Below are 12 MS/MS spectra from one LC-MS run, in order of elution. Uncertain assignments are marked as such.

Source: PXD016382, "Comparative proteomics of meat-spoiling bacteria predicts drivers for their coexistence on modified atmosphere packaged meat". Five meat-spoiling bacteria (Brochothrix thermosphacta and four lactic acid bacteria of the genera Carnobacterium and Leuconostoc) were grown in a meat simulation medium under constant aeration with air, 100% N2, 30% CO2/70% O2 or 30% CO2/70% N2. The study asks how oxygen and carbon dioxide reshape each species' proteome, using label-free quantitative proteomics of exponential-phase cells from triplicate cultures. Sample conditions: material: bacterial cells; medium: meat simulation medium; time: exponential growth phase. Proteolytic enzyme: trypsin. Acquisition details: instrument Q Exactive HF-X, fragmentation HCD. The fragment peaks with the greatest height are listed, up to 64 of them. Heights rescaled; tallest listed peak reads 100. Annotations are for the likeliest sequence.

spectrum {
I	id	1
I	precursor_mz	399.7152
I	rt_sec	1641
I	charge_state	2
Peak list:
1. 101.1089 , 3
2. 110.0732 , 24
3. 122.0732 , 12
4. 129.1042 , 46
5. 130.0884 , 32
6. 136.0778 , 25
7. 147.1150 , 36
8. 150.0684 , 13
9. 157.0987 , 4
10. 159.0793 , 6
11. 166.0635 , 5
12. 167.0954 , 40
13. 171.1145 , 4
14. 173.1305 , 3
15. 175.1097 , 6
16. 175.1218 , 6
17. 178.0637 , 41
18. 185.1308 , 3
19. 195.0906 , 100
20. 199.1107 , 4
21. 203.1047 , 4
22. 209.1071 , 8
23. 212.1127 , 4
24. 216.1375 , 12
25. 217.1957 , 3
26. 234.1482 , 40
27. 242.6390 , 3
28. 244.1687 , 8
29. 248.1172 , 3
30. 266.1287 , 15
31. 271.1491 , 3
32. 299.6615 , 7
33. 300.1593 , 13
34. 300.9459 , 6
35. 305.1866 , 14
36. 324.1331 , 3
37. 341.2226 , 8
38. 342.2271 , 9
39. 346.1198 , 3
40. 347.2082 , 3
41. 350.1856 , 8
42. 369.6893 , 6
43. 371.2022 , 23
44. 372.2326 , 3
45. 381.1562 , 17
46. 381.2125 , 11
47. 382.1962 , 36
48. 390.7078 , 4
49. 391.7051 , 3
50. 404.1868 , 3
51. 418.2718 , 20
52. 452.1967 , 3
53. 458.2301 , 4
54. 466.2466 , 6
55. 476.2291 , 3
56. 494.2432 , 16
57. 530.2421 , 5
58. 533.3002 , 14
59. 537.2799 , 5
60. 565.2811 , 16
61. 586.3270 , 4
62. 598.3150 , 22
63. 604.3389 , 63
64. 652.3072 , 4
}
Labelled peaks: 195.09 (b2), 604.34 (y6), 129.10 (y1-18), 234.15 (y2), 167.10 (a2), 147.12 (y1), 130.09 (y1-17), 110.07 (H immonium), 371.20 (y7^2+), 418.27 (y4), 381.16 (b4), 494.24 (b5), 565.28 (b6), 266.13 (b3), 533.30 (y5), 305.19 (y3), 300.16 (internal-ADL), 216.14 (y2-18), 209.11 (internal-HA), 466.25 (a5), 159.08 (internal-AS), 390.71 (parent-18^2+), 586.33 (y6-18), 101.11 (K immonium), 248.12 (b3-18), 324.13 (internal-HAD), 476.23 (b5-18), 185.13 (internal-LA)
Ranked matches: {"GHADLASK": "very strong"}
Modifications: none; Neutral mass: 797.416 Da; Residues the ladder does not order: none

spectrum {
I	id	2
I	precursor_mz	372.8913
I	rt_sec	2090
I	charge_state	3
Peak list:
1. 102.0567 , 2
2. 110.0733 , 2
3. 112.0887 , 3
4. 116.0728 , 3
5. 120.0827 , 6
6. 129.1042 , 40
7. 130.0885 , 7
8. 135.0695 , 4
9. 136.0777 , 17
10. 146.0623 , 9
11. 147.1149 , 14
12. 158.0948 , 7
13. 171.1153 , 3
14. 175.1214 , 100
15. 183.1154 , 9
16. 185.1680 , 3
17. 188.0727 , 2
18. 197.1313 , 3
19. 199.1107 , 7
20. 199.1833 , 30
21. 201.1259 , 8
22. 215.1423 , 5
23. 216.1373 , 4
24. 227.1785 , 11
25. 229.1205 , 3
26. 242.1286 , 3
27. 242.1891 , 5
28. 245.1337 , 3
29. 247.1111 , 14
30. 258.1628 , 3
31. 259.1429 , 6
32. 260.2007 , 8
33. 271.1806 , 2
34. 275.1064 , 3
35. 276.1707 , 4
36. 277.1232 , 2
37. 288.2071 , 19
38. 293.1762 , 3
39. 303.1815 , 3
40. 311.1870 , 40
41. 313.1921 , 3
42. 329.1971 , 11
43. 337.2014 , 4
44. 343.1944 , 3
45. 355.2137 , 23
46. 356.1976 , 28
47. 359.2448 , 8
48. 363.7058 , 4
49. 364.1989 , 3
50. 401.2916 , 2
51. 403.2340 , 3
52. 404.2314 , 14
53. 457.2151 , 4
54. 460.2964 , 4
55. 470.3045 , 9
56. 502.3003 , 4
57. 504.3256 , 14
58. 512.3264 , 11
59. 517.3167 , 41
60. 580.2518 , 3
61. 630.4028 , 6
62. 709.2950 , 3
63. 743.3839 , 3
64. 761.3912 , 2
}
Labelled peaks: 175.12 (y1), 288.21 (y2), 359.24 (y3), 158.09 (y1-17), 242.19 (b2), 460.30 (y4), 743.38 (y7-18), 112.09 (R-17 immonium), 271.18 (y2-17), 761.39 (y7), 102.06 (E immonium)
Ranked matches: {"IKIEGDTAIR selected as M+1": "moderate", "IKIEDGTAIR selected as M+1": "very weak"}
The peaks leave doubt about the order of one residue pair.
Neutral mass: 1115.652 Da (M+1 peak)

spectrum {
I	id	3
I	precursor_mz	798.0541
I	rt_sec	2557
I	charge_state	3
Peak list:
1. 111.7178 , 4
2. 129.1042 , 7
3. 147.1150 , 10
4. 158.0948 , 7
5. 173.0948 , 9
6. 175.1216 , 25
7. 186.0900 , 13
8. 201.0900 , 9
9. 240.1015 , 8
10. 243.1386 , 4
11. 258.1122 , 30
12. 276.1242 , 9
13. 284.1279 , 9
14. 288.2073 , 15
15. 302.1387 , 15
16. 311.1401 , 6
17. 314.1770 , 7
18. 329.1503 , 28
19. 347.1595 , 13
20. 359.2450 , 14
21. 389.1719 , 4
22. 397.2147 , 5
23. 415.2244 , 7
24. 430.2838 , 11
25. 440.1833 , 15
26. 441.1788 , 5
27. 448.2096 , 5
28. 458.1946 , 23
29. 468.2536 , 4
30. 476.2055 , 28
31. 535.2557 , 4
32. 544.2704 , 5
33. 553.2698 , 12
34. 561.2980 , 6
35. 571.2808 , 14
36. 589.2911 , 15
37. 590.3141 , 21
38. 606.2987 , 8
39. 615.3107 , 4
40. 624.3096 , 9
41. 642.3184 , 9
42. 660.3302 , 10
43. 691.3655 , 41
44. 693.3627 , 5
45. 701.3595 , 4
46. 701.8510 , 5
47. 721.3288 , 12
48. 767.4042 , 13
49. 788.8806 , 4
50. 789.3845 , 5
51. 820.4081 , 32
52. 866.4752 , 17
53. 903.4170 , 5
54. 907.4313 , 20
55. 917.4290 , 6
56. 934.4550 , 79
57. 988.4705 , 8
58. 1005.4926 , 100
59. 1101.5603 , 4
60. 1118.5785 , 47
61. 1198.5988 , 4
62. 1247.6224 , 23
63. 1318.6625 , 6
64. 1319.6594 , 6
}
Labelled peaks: 866.48 (y8), 186.09 (b2), 767.40 (y7), 147.12 (y1), 158.09 (a2)
Ranked matches: {"NAGYSVDGAM(ox)AEKCIVTADYAVK": "weak"}
Neutral mass: 2391.140 Da

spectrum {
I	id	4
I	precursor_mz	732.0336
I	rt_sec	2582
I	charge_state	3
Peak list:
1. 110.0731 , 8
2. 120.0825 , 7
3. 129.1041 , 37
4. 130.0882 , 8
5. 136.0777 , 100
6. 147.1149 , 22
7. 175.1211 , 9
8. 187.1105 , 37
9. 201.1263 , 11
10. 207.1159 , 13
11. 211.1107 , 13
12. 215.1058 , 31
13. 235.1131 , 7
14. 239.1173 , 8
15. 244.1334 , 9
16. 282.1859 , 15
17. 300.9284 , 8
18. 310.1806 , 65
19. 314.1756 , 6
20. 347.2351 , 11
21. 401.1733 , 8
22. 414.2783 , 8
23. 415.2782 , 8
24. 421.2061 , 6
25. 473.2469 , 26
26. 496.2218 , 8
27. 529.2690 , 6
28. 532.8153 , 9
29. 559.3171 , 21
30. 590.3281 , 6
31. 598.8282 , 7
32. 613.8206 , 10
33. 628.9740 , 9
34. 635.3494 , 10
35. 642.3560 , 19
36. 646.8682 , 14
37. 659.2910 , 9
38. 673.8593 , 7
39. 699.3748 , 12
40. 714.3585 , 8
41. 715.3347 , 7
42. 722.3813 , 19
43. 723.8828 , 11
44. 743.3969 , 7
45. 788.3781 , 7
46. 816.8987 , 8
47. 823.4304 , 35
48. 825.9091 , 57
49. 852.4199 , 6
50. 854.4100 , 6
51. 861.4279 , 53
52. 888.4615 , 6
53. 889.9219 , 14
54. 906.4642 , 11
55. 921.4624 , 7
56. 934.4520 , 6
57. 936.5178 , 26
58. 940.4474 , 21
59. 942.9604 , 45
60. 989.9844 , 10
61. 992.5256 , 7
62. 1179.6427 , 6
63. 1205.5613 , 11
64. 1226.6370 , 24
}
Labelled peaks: 136.08 (Y immonium), 310.18 (b3), 825.91 (y15^2+), 861.43 (y16^2+), 942.96 (b18^2+), 129.10 (y1-18), 473.25 (b4), 1226.64 (y11), 147.11 (y1), 722.38 (y6), 282.19 (a3), 211.11 (b2), 207.12 (internal-YA-28), 635.35 (y5), 613.82 (y11^2+), 628.97 (y17^3+), 816.90 (y15-18^2+), 130.09 (y1-17), 110.07 (H immonium), 235.11 (internal-YA), 992.53 (y9), 934.45 (b18-17^2+), 852.42 (y16-18^2+)
Ranked matches: {"LN(-nh3)VYAGTEHPHAAQSPVEYK": "moderate"}
Neutral mass: 2193.079 Da

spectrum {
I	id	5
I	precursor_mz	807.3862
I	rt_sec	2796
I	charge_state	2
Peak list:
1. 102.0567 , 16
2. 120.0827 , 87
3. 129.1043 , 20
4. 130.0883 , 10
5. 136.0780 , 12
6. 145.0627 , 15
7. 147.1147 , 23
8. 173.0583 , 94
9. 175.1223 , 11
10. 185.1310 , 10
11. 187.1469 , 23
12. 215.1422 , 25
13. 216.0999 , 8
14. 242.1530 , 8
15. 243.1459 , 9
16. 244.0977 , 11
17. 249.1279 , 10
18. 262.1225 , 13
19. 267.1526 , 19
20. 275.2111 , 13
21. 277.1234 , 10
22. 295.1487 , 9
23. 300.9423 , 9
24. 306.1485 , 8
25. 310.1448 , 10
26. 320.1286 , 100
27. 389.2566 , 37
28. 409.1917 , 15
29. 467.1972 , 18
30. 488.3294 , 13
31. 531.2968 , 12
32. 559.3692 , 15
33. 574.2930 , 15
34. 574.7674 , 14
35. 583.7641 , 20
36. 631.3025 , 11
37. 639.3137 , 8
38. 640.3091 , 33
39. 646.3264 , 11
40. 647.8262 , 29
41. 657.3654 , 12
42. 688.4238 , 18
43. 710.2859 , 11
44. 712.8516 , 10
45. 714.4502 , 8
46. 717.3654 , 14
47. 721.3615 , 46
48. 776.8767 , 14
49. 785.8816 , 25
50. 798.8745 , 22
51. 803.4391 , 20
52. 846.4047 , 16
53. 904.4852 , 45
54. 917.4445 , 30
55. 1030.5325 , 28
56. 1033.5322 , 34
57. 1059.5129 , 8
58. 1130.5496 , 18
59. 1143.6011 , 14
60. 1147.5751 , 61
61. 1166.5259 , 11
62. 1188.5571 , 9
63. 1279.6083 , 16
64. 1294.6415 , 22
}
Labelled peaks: 320.13 (b2), 173.06 (b1), 120.08 (F immonium), 1147.58 (y10), 721.36 (y12^2+), 904.49 (y8), 389.26 (y3), 1033.53 (y9), 647.83 (y11^2+), 147.11 (y1), 798.87 (parent-17^2+), 1294.64 (y11), 803.44 (y7), 129.10 (y1-18), 267.15 (internal-FF-28), 467.20 (b3), 1130.55 (y10-17), 102.06 (E immonium), 409.19 (internal-FFN), 574.29 (y10^2+), 559.37 (y5), 145.06 (a1), 262.12 (internal-FN), 488.33 (y4), 275.21 (y2), 710.29 (b5), 244.10 (internal-NE), 130.09 (y1-17), 712.85 (y12-17^2+), 295.15 (internal-FF), 639.31 (y11-17^2+), 216.10 (internal-NE-28)
Ranked matches: {"(carb)-EFFNETDEAVNKK": "strong"}
Modifications: carbamylation on the N-terminus; Source protein: Triosephosphate isomerase (tpiA, A0A1D2K0X9); Position in protein: 100-112; Neutral mass: 1612.758 Da; Residues the ladder does not order: D7-E8

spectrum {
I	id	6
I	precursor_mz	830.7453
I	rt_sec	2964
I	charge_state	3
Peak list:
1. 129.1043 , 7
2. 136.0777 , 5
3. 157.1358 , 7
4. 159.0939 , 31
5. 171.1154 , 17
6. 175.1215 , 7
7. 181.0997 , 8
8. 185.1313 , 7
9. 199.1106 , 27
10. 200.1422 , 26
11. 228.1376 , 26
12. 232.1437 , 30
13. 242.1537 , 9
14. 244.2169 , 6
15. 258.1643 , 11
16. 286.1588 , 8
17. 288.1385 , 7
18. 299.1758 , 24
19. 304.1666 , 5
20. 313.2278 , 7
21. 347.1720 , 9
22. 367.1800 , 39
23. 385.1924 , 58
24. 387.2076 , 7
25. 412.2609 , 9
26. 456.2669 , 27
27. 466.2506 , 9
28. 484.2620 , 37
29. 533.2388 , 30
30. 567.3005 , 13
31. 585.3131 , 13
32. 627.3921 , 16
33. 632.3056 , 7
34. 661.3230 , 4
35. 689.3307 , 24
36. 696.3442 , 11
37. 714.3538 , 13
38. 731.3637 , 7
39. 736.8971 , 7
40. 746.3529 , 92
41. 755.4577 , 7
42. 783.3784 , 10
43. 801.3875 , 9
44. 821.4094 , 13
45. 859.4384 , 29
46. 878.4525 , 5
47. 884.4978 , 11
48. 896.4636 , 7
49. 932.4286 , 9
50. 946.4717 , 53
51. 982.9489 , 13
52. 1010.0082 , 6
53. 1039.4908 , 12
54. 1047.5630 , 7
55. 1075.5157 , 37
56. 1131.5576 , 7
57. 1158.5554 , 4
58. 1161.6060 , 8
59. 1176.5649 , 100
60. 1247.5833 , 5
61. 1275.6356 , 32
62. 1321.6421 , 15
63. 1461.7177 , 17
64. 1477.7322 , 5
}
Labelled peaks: 200.14 (a2), 228.14 (b2), 299.18 (b3), 982.95 (y18^2+), 1039.49 (y19^2+), 412.26 (b4), 932.43 (y17^2+), 1131.56 (y21^2+), 129.10 (y1-18), 136.08 (Y immonium), 1247.58 (y10)
Ranked matches: {"NIAIITGANDTASPSDYRFDGYK selected as M+1": "strong"}
Modifications: none; Neutral mass: 2489.214 Da (M+1 peak); Residues the ladder does not order: N1-I2, G7-S13, P14-K23

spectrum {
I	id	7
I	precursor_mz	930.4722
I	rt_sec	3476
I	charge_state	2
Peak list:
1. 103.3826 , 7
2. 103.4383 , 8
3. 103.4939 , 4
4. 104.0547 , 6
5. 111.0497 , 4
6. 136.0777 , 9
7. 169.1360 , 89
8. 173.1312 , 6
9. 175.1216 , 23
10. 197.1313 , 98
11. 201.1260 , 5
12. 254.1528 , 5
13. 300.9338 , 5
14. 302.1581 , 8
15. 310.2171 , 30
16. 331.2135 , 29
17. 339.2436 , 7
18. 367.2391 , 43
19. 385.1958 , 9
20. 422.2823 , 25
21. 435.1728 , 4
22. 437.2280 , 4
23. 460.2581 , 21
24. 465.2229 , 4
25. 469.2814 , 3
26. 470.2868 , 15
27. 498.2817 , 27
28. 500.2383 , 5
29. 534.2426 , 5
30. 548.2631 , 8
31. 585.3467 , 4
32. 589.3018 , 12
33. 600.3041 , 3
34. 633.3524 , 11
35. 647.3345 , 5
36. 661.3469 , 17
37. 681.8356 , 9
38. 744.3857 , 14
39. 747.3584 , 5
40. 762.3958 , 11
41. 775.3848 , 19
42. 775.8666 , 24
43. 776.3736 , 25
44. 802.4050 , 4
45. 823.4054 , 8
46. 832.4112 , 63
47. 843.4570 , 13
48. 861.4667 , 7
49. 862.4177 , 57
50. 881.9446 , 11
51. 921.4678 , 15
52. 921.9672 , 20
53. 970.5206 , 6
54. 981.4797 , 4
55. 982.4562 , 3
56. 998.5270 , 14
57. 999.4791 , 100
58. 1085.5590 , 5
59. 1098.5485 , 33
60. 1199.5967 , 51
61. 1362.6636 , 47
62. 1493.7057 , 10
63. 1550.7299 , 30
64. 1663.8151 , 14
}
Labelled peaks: 999.48 (y8), 197.13 (b2), 169.14 (a2), 832.41 (y14^2+), 862.42 (y7), 1199.60 (y10), 1362.66 (y11), 367.24 (b4), 1098.55 (y9), 1550.73 (y13), 310.22 (b3), 331.21 (y3), 498.28 (b5), 776.37 (y13^2+ isotope), 775.87 (y13^2+), 175.12 (y1), 460.26 (y4), 921.97 (parent-17^2+), 775.38 (y6), 661.35 (b6), 921.47 (parent-18^2+), 470.29 (a5), 998.53 (b9), 744.39 (b7-18), 1663.82 (y14), 843.46 (b8-18), 589.30 (y5), 633.35 (a6), 881.94 (y15^2+), 762.40 (b7), 1493.71 (y12), 136.08 (Y immonium), 681.84 (y11^2+), 302.16 (internal-LGM), 823.41 (y14-18^2+), 861.47 (b8), 339.24 (a4), 173.13 (internal-TV-28), 104.05 (M immonium), 500.24 (y8^2+), 747.36 (y12^2+), 201.13 (internal-TV), 1085.56 (b10), 465.22 (internal-LGMY), 600.30 (y10^2+), 982.46 (y8-17)
Ranked matches: {"PVLGMYTVHSWEEGVR": "very strong"}
Modifications: none; Source protein: Acetaldehyde dehydrogenase (BTBSAS_20015, A0A1D2LUF8); Position in protein: 342-357; Neutral mass: 1858.930 Da; Residues the ladder does not order: G14-V15

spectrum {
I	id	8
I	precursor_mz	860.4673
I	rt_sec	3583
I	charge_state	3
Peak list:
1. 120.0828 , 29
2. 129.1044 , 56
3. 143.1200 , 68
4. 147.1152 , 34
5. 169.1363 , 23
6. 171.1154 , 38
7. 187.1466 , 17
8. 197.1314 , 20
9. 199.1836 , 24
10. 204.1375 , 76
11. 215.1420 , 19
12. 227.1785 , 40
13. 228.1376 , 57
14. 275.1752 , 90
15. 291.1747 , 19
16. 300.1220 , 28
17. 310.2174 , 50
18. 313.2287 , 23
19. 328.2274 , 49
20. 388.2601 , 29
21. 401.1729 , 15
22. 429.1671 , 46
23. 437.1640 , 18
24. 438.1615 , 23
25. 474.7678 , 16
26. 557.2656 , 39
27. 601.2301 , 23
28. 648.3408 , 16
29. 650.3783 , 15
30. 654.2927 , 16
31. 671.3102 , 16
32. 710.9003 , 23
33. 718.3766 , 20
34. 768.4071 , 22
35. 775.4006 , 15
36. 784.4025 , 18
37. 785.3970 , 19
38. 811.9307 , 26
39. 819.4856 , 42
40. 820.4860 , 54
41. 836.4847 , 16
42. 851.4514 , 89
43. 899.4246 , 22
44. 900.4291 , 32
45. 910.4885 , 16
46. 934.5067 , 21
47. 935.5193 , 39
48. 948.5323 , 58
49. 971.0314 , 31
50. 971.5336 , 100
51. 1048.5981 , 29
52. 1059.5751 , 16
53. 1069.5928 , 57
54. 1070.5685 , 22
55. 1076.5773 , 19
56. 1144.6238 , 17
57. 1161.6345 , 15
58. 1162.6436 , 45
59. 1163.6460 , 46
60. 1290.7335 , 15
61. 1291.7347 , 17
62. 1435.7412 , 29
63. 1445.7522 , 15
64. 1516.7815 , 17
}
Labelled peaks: 143.12 (a2), 948.53 (y8), 228.14 (b3), 129.10 (y1-18), 171.12 (b2), 147.12 (y1), 1435.74 (y12), 120.08 (F immonium), 718.38 (y12^2+), 1076.58 (y9), 648.34 (b7), 1059.58 (y9-17), 474.77 (y8^2+), 775.40 (y13^2+)
Ranked matches: {"AVGLSGYLLGVNPFDQPGVEAYK(cam)K": "very weak", "AVGLSGYLLGVNPFDQPGVE(cam)AYKK": "very weak"}
Localization is not certain.
Neutral mass: 2578.380 Da

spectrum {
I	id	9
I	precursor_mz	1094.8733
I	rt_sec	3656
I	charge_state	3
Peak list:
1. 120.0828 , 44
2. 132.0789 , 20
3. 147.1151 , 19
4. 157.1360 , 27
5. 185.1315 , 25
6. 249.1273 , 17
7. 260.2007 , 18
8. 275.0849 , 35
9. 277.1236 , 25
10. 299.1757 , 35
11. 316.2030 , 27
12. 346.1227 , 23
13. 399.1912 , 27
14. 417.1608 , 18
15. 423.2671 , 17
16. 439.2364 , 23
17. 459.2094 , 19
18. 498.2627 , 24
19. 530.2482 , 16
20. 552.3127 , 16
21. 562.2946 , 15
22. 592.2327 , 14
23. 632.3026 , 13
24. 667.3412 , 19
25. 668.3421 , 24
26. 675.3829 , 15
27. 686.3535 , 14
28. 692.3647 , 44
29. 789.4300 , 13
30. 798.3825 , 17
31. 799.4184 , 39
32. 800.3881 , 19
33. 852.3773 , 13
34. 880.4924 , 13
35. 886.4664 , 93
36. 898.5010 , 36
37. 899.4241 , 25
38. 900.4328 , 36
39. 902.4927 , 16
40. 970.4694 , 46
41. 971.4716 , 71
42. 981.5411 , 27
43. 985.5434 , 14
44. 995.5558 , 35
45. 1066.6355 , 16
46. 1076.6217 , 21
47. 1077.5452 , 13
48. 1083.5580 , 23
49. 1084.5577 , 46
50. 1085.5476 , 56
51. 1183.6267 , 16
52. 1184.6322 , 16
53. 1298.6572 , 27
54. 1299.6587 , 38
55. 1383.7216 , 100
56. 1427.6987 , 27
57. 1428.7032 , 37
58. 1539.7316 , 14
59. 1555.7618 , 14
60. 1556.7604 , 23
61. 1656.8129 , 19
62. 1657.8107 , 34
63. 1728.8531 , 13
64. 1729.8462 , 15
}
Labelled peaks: 1383.72 (y12), 886.47 (y7), 1085.55 (y19-18^2+), 692.36 (y12^2+), 120.08 (F immonium), 399.19 (internal-PTAE), 277.12 (b2), 498.26 (internal-PTAEV), 249.13 (a2), 985.54 (y8), 592.23 (b5), 789.43 (y14-18^2+)
Ranked matches: {"FEEDAFLIEDNDTFLVPTAEVPVTNYHR selected as M+1": "weak", "FEEDAFLIEDN(deam)DTFLVPTAEVPVTNYHR": "very weak"}
Either deamidation, or the instrument picked a heavier isotope.
Neutral mass: 3281.598 Da (M+1 peak)

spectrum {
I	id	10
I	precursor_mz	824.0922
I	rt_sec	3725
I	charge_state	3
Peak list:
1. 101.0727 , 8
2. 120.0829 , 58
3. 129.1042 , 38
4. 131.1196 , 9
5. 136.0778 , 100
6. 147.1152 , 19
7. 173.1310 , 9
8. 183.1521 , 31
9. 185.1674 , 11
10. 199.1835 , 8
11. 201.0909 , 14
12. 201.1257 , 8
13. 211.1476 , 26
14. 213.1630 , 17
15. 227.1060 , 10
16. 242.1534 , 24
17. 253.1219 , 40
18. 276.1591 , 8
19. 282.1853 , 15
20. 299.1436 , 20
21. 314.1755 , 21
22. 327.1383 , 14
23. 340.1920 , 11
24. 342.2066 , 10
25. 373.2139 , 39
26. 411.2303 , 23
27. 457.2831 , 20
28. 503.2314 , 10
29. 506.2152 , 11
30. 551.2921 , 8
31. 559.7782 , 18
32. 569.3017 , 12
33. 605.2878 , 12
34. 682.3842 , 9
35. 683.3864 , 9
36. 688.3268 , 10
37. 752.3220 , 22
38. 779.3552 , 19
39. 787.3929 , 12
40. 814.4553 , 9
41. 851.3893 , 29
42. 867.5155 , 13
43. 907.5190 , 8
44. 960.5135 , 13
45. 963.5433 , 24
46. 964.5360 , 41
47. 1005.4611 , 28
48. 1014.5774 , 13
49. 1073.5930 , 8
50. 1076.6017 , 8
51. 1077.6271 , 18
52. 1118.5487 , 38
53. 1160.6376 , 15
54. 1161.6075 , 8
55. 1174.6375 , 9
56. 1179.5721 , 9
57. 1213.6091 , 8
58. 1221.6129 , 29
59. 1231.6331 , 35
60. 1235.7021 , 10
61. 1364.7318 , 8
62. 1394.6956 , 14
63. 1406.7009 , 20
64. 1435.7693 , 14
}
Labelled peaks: 120.08 (F immonium), 129.10 (y1-18), 851.39 (y7), 752.32 (y6), 457.28 (b4), 147.12 (y1), 1014.58 (b9), 605.29 (y5), 787.39 (y7-64), 506.22 (y4), 688.33 (y6-64), 1179.57 (y10), 173.13 (a2), 101.07 (Q immonium), 276.16 (y2), 201.13 (b2)
Ranked matches: {"SLKQPIEAFFENTLVM(ox)VDDEK selected as M+1": "very strong"}
Modifications: oxidation on M16; Source protein: Glycine--tRNA ligase beta subunit (glyS, A0A1D2LCX4); Position in protein: 640-660; Neutral mass: 2469.255 Da (M+1 peak); Residues the ladder does not order: S1-L2, K3-Q4, P5-F9, F10-E11, N12-L14

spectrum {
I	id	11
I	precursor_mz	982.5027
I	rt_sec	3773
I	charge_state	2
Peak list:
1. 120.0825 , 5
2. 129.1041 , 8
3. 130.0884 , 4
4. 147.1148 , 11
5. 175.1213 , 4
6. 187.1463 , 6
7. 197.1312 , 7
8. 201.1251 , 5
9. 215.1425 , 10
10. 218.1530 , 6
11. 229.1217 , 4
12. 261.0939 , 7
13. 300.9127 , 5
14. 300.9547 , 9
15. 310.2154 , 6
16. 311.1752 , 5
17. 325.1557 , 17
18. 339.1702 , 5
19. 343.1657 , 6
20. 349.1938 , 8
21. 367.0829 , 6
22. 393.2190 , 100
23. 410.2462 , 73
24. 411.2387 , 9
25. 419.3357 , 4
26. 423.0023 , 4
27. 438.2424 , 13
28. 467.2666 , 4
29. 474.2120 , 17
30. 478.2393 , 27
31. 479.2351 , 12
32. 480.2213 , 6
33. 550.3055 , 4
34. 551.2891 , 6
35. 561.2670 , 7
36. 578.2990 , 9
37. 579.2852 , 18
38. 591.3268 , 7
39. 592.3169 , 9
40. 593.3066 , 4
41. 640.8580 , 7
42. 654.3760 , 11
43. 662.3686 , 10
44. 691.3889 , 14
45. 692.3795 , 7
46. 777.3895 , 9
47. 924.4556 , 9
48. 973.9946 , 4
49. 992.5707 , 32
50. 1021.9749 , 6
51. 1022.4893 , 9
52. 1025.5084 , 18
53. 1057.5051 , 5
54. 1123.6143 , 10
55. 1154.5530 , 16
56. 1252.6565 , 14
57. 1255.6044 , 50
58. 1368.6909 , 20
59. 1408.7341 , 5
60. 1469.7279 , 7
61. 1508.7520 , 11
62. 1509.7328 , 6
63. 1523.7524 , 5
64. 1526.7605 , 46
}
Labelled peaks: 410.25 (a4), 1255.60 (y11), 1526.76 (y14), 478.24 (y4), 1368.69 (y12), 579.29 (b6-17), 1025.51 (y9), 325.16 (b3), 1154.55 (y10), 691.39 (b7-18), 438.24 (b4), 147.11 (y1), 1508.75 (y14-18), 215.14 (internal-TL), 662.37 (y6), 578.30 (b6-18), 777.39 (y7), 924.46 (y8), 129.10 (y1-18), 349.19 (y3), 261.09 (internal-EM), 1469.73 (y13), 692.38 (b7-17), 197.13 (internal-TL-18), 591.33 (y5), 187.15 (internal-TL-28), 1509.73 (y14-17), 218.15 (y2), 201.13 (y2-17), 120.08 (F immonium), 339.17 (internal-N(-nh3)QI), 130.09 (y1-17), 973.99 (parent-17^2+)
Ranked matches: {"VN(-nh3)QIGTLTETFDAIEMAK": "weak", "VNQ(-nh3)IGTLTETFDAIEMAK": "very weak"}
Localization is not certain.
Neutral mass: 1962.991 Da

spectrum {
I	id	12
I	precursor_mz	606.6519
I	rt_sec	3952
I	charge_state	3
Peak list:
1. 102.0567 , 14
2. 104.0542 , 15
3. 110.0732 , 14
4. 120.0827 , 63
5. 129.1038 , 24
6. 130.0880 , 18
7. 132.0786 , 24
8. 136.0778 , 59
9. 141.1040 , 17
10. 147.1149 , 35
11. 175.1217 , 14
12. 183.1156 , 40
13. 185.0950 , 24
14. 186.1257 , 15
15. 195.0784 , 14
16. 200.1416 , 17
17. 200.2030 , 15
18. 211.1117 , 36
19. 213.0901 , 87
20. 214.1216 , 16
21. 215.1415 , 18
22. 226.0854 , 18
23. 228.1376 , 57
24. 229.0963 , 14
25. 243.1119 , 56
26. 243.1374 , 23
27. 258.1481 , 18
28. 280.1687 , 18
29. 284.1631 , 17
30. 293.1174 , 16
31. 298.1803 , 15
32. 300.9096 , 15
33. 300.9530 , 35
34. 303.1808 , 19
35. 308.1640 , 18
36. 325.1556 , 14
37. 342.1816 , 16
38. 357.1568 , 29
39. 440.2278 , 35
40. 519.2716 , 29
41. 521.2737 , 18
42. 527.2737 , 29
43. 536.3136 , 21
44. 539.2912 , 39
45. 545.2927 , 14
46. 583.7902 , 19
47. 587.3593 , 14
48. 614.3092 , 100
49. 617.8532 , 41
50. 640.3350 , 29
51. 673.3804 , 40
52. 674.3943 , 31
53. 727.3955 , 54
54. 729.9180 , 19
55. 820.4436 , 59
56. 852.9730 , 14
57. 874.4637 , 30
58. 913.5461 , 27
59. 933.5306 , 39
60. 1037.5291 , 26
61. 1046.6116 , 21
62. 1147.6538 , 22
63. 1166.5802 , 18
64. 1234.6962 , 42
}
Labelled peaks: 614.31 (y6), 213.09 (b2), 120.08 (F immonium), 136.08 (Y immonium), 228.14 (internal-LN), 727.40 (y7), 539.29 (b5), 874.46 (y8), 527.27 (y5), 640.34 (y11^2+), 519.27 (y9^2+), 1037.53 (y9), 185.10 (a2), 243.14 (internal-LE), 303.18 (y3), 583.79 (y10^2+), 308.16 (b3-18), 1166.58 (y10), 215.14 (internal-LE-28), 521.27 (b5-18), 200.14 (internal-LN-28), 214.12 (internal-NV), 293.12 (internal-EY), 186.13 (internal-NV-28), 298.18 (a3), 102.06 (E immonium), 175.12 (y1), 195.08 (b2-18), 110.07 (H immonium)
Ranked matches: {"(+26)-EGLNVLEYFISSHGAR": "strong"}
Modifications: an acetaldehyde adduct on the N-terminus; Source protein: DNA-directed RNA polymerase subunit beta' (rpoC, P77839); Position in protein: 769-784; Neutral mass: 1816.934 Da; Residues the ladder does not order: E1-G2, L3-V5, S12-H13, G14-A15